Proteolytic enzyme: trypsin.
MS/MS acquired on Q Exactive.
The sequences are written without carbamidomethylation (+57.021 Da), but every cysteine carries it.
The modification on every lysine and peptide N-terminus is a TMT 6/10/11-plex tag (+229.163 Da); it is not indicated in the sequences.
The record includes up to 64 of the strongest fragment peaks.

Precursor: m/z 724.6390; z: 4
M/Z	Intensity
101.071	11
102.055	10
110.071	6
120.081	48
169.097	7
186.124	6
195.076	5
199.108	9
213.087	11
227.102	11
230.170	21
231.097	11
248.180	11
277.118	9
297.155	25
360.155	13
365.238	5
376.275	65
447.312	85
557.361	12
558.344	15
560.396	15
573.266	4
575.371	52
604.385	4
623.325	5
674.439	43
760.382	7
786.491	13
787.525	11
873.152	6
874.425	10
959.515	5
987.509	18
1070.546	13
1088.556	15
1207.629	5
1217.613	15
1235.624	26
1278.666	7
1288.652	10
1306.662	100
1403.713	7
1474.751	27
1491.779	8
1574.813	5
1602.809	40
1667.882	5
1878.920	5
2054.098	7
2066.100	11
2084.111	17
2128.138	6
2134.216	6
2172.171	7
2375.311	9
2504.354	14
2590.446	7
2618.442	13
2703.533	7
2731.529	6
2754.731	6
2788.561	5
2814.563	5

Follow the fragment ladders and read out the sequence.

In neutral form, the 4+ precursor at m/z 724.6390 has a mass of 2894.527 Da.

y ions, from the C-terminus, starting at water plus a proton (19.018):
y1 376.275: +357.257 = K(+229.16)
y2 447.312: +71.037 = A
y3 575.371: +128.059 = Q
y4 674.439: +99.068 = V
y5 787.525: +113.086 = L/I
MH+ minus the last y ion: 2108.01 = a gap of unknown composition

b ladder, read from the N-terminal end, beginning with a proton (1.007):
b 623.325: +622.318 = a gap of unknown composition
b 760.382: +137.057 = H
b 874.425: +114.043 = N
b 987.509: +113.084 = L/I
b 1088.556: +101.047 = T
b 1235.624: +147.068 = F
b 1306.662: +71.038 = A
b 1403.713: +97.051 = P
b 1474.751: +71.038 = A
b 1602.809: +128.058 = Q
b 1878.920: +276.111 = perhaps E + F (order unknown)

Joining the ladders at b 1878.920 and y 787.525: 230.10 = perhaps E + T, or M + V (order unknown)

The steps fix (622.318 Da)HNLTFAPAQ(276.111 Da)(230.10 Da)LVQAK, where a mass stands for residues that they leave open. L stands for leucine or isoleucine, which have the same mass.

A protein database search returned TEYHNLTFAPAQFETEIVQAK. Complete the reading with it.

[TMT6plex]-TEY accounts for the 622.318 gap (calc. 622.317).
FE accounts for the 276.111 gap (calc. 276.111).
TE accounts for the 230.10 gap (calc. 230.090).
The peptide's calculated mass is 2894.522 Da.

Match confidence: 99%
Fragment annotation:
mz,ion
101.07,imm Q
102.06,imm E
110.07,imm H
120.08,imm F
169.10,int. AP
213.09,int. ET-H2O
230.17,intact tag
231.10,int. ET
277.12,int. FE
297.16,int. PAQ
376.28,y1
447.31,y2
557.36,y3-H2O
558.34,y3-NH3
573.27,int. PAQFE
575.37,y3
623.33,b3
674.44,y4
760.38,b4
787.53,y5
874.43,b5
959.52,a6
987.51,b6
1070.55,b7-H2O
1088.56,b7
1207.63,a8
1217.61,b8-H2O
1235.62,b8
1278.67,a9
1288.65,b9-H2O
1306.66,b9
1403.71,b10
1474.75,b11
1574.81,a12
1602.81,b12
1878.92,b14